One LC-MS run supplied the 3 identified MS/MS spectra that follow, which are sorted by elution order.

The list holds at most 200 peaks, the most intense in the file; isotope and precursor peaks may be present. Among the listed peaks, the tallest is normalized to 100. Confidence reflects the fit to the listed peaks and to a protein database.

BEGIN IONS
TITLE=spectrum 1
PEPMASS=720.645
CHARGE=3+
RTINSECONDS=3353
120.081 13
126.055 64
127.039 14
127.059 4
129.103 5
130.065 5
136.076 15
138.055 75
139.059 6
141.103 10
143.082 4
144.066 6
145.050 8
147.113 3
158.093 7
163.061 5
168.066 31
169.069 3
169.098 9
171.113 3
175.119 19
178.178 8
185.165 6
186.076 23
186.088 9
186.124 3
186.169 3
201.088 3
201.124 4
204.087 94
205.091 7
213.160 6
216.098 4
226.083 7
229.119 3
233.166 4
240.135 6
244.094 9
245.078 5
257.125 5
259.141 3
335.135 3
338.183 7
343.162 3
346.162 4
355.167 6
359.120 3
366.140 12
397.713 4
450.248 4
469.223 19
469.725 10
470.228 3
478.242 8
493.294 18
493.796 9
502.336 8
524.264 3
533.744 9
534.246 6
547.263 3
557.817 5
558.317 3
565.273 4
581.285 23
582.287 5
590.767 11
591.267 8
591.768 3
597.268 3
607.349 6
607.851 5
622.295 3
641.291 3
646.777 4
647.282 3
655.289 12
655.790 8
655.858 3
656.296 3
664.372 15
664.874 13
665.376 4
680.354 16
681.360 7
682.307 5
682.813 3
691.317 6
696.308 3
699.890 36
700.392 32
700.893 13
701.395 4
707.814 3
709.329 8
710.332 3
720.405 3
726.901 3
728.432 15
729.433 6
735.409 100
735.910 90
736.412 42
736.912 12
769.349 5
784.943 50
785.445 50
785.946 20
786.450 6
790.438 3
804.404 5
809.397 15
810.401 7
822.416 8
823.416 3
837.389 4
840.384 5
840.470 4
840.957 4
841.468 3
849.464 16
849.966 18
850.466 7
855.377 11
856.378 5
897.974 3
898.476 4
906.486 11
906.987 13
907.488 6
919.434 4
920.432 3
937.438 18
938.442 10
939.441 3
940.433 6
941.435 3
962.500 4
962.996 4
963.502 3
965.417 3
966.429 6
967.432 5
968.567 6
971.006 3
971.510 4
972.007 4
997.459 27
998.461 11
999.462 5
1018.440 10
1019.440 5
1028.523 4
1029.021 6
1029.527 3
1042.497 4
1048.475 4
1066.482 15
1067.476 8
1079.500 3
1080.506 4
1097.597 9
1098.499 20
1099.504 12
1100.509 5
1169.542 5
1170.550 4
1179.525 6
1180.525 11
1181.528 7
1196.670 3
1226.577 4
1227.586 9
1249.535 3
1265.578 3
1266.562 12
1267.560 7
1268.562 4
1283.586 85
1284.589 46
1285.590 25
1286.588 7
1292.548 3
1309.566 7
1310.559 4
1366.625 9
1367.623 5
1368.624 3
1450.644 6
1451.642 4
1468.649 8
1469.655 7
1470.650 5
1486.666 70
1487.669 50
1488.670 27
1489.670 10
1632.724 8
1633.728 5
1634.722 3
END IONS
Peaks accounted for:
| m/z | ion |
|---|---|
| 136.08 | imm Y |
| 138.06 | HexNAc fragment oxonium |
| 139.06 | HexNAc fragment oxonium isotope |
| 144.07 | HexNAc fragment oxonium |
| 158.09 | a2 |
| 168.07 | HexNAc-2H2O oxonium |
| 169.07 | HexNAc-2H2O oxonium isotope |
| 175.12 | y1 |
| 186.08 | HexNAc-H2O oxonium |
| 186.09 | b2 |
| 201.12 | EV-CO internal |
| 204.09 | HexNAc oxonium |
| 205.09 | HexNAc oxonium isotope |
| 229.12 | EV internal |
| 259.14 | a3 |
| 338.18 | y2 |
| 366.14 | HexHexNAc oxonium |
| 524.26 | y3 |
| 581.29 | y4 |
| 582.29 | y4 isotope |
| 680.35 | y5 |
| 681.36 | y5 isotope |
| 809.40 | y6 |
| 810.40 | y6 isotope |
| 940.43 | y7 |
| 941.44 | y7 isotope |
| 997.46 | y8 |
| 998.46 | y8 isotope |
| 999.46 | y8 2nd isotope |
| 1080.51 | y9-H2O |
| 1098.50 | y9 |
| 1099.50 | y9 isotope |
| 1100.51 | y9 2nd isotope |
| 1169.54 | y10 |
| 1170.55 | y10 isotope |
| 1283.59 | Y0 |
| 1284.59 | Y0 isotope |
| 1285.59 | Y0 2nd isotope |
| 1286.59 | Y0 3rd isotope |
| 1486.67 | Y1 |
| 1487.67 | Y1 isotope |
| 1488.67 | Y1 2nd isotope |
| 1489.67 | Y1 3rd isotope |
| 1632.72 | Y1+Fuc |
| 1633.73 | Y1+Fuc isotope |
| 1634.72 | Y1+Fuc 2nd isotope |
Top candidate: N[Glycan:HexNAc2Hex2Fuc1]ATGMEVGWYR (prob. 0.90)
Calculated monoisotopic mass: 2158.8988 Da
Explained intensity: 38%
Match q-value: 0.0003

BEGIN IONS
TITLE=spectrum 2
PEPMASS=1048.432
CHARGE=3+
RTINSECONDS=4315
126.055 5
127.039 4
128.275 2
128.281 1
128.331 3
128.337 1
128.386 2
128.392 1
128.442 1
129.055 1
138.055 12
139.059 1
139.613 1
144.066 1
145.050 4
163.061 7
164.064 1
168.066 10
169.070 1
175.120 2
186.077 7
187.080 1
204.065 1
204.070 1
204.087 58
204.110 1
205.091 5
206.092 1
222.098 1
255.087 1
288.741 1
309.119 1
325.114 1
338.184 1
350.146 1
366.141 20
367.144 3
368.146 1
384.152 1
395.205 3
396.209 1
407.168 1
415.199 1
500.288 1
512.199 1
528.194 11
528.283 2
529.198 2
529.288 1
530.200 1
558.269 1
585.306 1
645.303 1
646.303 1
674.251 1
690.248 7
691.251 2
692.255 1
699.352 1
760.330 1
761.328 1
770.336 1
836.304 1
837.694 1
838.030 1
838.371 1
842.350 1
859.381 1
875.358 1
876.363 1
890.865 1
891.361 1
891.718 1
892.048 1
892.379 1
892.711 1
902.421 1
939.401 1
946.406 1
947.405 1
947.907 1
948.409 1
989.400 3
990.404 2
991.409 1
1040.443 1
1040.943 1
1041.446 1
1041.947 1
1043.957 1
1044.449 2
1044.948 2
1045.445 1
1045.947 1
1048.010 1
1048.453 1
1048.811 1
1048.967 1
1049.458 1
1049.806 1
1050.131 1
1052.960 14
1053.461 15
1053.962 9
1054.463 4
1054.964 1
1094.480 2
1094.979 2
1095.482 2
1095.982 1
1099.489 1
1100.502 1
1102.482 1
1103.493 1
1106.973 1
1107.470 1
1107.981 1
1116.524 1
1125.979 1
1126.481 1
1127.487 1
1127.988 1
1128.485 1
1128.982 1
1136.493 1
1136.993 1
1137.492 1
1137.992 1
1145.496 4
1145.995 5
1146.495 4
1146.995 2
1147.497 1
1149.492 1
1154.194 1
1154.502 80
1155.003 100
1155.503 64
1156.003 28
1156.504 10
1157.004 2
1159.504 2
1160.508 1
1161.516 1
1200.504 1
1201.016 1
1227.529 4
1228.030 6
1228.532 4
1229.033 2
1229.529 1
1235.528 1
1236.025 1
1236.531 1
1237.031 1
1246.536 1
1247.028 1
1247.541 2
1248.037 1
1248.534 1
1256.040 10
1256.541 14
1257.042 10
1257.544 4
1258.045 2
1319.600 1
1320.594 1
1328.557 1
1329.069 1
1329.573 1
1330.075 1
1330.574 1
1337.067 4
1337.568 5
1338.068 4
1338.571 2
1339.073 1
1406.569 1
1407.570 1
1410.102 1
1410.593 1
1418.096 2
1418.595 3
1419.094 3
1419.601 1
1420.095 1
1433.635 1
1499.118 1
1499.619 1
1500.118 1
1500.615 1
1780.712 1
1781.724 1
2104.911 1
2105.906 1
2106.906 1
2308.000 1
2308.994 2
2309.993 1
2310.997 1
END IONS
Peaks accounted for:
| m/z | ion |
|---|---|
| 138.06 | HexNAc fragment oxonium |
| 139.06 | HexNAc fragment oxonium isotope |
| 168.07 | HexNAc-2H2O oxonium |
| 169.07 | HexNAc-2H2O oxonium isotope |
| 175.12 | y1 |
| 186.08 | HexNAc-H2O oxonium |
| 187.08 | HexNAc-H2O oxonium isotope |
| 204.09 | HexNAc oxonium |
| 205.09 | HexNAc oxonium isotope |
| 206.09 | HexNAc oxonium 2nd isotope |
| 366.14 | HexHexNAc oxonium |
| 367.14 | HexHexNAc oxonium isotope |
| 368.15 | HexHexNAc oxonium 2nd isotope |
| 395.21 | y3 |
| 396.21 | y3 isotope |
| 415.20 | b3 |
| 500.29 | a4 |
| 528.19 | Hex2HexNAc oxonium |
| 528.28 | b4 |
| 529.20 | Hex2HexNAc oxonium isotope |
| 529.29 | b4 isotope |
| 530.20 | Hex2HexNAc oxonium 2nd isotope |
| 558.27 | y4 |
| 645.30 | y5 |
| 646.30 | y5 isotope |
| 760.33 | y6 |
| 761.33 | y6 isotope |
| 875.36 | y7 |
| 876.36 | y7 isotope |
| 989.40 | y8 |
| 990.40 | y8 isotope |
| 991.41 | y8 2nd isotope |
| 1052.96 | Y0++ |
| 1053.46 | Y0++ isotope |
| 1053.96 | Y0++ 2nd isotope |
| 1054.46 | Y0++ 3rd isotope |
| 1154.50 | Y1++ |
| 1155.00 | Y1++ isotope |
| 1155.50 | Y1++ 2nd isotope |
| 1156.00 | Y1++ 3rd isotope |
| 1159.50 | y10 |
| 1160.51 | y10 isotope |
| 1161.52 | y10 2nd isotope |
| 1227.53 | Y1+Fuc++ |
| 1228.03 | Y1+Fuc++ isotope |
| 1228.53 | Y1+Fuc++ 2nd isotope |
| 1229.03 | Y1+Fuc++ 3rd isotope |
| 1246.54 | y11 |
| 1247.54 | y11 isotope |
| 1248.53 | y11 2nd isotope |
| 1256.04 | Y2++ |
| 1256.54 | Y2++ isotope |
| 1257.04 | Y2++ 2nd isotope |
| 1257.54 | Y2++ 3rd isotope |
| 1329.07 | Y2+Fuc++ |
| 1329.57 | Y2+Fuc++ isotope |
| 1330.08 | Y2+Fuc++ 2nd isotope |
| 1330.57 | Y2+Fuc++ 3rd isotope |
| 1337.07 | Y3++ |
| 1337.57 | Y3++ isotope |
| 1338.07 | Y3++ 2nd isotope |
| 1338.57 | Y3++ 3rd isotope |
| 1418.10 | Y4++ |
| 1418.60 | Y4++ isotope |
| 1419.09 | Y4++ 2nd isotope |
| 1419.60 | Y4++ 3rd isotope |
| 2308.00 | Y1 |
| 2308.99 | Y1 isotope |
| 2309.99 | Y1 2nd isotope |
| 2311.00 | Y1 3rd isotope |
Top candidate: LDWLGN[Glycan:HexNAc2Hex3Fuc1]C[Carbamidomethyl]SGLNDDSYGYR (prob. 0.90)
Calculated monoisotopic mass: 3142.2707 Da
Explained intensity: 80%
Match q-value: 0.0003

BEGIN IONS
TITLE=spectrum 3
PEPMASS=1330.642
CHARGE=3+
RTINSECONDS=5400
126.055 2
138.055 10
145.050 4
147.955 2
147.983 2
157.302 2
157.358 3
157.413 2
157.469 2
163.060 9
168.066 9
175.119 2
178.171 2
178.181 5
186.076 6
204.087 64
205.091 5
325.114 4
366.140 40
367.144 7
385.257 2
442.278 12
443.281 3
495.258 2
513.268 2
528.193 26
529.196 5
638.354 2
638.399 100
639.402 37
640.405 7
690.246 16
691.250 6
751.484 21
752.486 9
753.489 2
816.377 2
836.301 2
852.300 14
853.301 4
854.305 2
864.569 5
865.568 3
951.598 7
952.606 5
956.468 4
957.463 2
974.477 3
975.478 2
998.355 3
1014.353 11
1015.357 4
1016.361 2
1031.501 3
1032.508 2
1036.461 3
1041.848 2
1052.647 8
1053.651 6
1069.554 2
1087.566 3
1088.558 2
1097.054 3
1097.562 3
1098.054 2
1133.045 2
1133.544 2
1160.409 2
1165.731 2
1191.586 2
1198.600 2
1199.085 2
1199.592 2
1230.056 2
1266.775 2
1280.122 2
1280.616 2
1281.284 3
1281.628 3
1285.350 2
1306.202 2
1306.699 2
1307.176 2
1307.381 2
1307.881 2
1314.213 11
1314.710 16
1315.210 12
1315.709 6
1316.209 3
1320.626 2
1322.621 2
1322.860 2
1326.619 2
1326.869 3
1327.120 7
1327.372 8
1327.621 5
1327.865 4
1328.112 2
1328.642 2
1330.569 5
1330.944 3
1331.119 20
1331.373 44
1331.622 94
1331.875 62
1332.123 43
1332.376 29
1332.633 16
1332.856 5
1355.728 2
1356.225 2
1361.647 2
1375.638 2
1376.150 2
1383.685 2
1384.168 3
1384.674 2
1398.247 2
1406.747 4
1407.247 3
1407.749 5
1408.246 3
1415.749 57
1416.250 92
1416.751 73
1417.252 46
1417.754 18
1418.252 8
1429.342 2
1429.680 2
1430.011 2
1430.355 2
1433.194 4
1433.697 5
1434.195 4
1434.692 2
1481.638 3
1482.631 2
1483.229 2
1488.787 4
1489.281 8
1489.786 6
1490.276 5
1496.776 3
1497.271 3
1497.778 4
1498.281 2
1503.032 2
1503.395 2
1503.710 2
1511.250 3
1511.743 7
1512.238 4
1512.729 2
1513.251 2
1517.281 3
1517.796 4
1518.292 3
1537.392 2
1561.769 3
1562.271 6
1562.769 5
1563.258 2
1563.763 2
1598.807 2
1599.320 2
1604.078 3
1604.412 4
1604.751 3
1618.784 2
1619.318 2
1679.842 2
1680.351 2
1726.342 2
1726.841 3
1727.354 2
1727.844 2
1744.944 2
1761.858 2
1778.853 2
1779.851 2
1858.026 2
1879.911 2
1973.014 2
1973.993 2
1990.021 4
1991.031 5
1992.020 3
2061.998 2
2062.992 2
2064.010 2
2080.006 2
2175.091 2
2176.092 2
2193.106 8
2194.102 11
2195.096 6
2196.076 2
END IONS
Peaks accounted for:
| m/z | ion |
|---|---|
| 138.06 | HexNAc fragment oxonium |
| 168.07 | HexNAc-2H2O oxonium |
| 175.12 | y1 |
| 186.08 | HexNAc-H2O oxonium |
| 204.09 | HexNAc oxonium |
| 205.09 | HexNAc oxonium isotope |
| 366.14 | HexHexNAc oxonium |
| 367.14 | HexHexNAc oxonium isotope |
| 385.26 | y3 |
| 442.28 | y4 |
| 443.28 | y4 isotope |
| 528.19 | Hex2HexNAc oxonium |
| 529.20 | Hex2HexNAc oxonium isotope |
| 638.40 | y6 |
| 639.40 | y6 isotope |
| 640.41 | y6 2nd isotope |
| 751.48 | y7 |
| 752.49 | y7 isotope |
| 753.49 | y7 2nd isotope |
| 864.57 | y8 |
| 865.57 | y8 isotope |
| 951.60 | y9 |
| 952.61 | y9 isotope |
| 956.47 | b11-H2O |
| 957.46 | b11-H2O isotope |
| 974.48 | b11 |
| 975.48 | b11 isotope |
| 1052.65 | y10 |
| 1053.65 | y10 isotope |
| 1069.55 | b12-H2O |
| 1087.57 | b12 |
| 1165.73 | y11 |
| 1266.78 | y12 |
| 1314.21 | Y0++ |
| 1314.71 | Y0++ isotope |
| 1315.21 | Y0++ 2nd isotope |
| 1315.71 | Y0++ 3rd isotope |
| 1361.65 | b14 |
| 1415.75 | Y1++ |
| 1416.25 | Y1++ isotope |
| 1416.75 | Y1++ 2nd isotope |
| 1417.25 | Y1++ 3rd isotope |
| 1488.79 | Y1+Fuc++ |
| 1489.28 | Y1+Fuc++ isotope |
| 1489.79 | Y1+Fuc++ 2nd isotope |
| 1490.28 | Y1+Fuc++ 3rd isotope |
| 1517.28 | Y2++ |
| 1517.80 | Y2++ isotope |
| 1518.29 | Y2++ 2nd isotope |
| 1990.02 | b20 |
| 1991.03 | b20 isotope |
| 1992.02 | b20 2nd isotope |
Top candidate: SVSVAAGDSTVLN[Glycan:HexNAc2Hex5Fuc1]C[Carbamidomethyl]TLTSLLPVGPIR (prob. 0.90)
Calculated monoisotopic mass: 3988.8808 Da
Explained intensity: 51%
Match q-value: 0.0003

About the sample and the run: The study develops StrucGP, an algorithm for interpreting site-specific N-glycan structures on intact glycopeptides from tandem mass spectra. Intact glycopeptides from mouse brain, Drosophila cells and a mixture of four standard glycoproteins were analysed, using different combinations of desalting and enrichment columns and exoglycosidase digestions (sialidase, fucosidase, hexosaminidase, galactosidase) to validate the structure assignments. Sample details: organism: Mus musculus; material: brain; treatment: hexosaminidase. Proteolysis: trypsin. Fragmentation by HCD; spectra measured on Orbitrap Fusion Lumos.